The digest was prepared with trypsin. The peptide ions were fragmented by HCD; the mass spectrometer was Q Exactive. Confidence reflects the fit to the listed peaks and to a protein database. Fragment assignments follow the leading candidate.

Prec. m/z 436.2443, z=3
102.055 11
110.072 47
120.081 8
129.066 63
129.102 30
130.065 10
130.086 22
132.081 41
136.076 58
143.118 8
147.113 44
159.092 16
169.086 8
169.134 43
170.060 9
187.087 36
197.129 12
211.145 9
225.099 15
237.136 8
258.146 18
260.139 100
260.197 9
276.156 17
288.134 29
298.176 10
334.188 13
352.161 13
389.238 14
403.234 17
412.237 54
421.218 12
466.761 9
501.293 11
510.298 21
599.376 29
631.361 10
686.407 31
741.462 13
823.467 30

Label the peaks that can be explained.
{"147.113": "y1 +K", "276.156": "y2 +E", "389.238": "y3 +I", "599.376": "y5 +PI", "686.407": "y6 +S", "823.467": "y7 +H", "412.237": "y7++", "510.298": "y9++ +PV", "288.134": "b2 +TW", "129.102": "y1-H2O", "130.086": "y1-NH3", "258.146": "y2-H2O", "403.234": "y7-H2O++", "501.293": "y9-H2O++", "260.139": "a2", "169.134": "PV-CO internal", "197.129": "PV internal", "211.145": "PI internal", "225.099": "HS internal", "237.136": "VH internal", "298.176": "SPI internal", "334.188": "PVH internal", "421.218": "PVHS internal", "631.361": "PVHSPI internal", "102.055": "E immonium", "110.072": "H immonium", "159.092": "W immonium"}

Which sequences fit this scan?
TWPVHSPIIEK
Conf.: 99%
Alternative assignments: none found